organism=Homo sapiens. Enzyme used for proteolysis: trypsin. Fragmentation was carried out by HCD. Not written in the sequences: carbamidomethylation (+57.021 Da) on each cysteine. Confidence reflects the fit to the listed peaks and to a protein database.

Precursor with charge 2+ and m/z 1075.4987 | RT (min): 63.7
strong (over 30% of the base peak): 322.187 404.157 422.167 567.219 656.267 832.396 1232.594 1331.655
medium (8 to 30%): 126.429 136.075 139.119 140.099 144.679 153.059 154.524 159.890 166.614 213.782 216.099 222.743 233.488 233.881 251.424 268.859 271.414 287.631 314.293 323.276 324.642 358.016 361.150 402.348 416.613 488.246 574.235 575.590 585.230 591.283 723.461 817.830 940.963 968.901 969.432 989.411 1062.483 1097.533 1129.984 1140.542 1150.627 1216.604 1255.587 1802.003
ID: [Carbamyl]-YNTYAYVGLTEGPSPGDFR [near certain]
Modified residues: carbamylation on the N-terminus | Formula: C97H136N24O32 | Mass error: +3.5 ppm | Bond coverage: 9 of 18 | Measured neutral mass: 2148.983 Da | Order not shown by the fragments: Y1-T3, G8-L9, T10-E11, G12-S14, P15-D17, F18-R19
Fragment annotation: immonium Y (136.075), int(NT) (216.099), y2 (322.187), b3-H2O (404.157), b3 (422.167), b4-H2O (567.219), b4 (585.230), y5 (591.283), b5 (656.267), y8 (832.396), y10 (1062.483), y12 (1232.594), y13 (1331.655)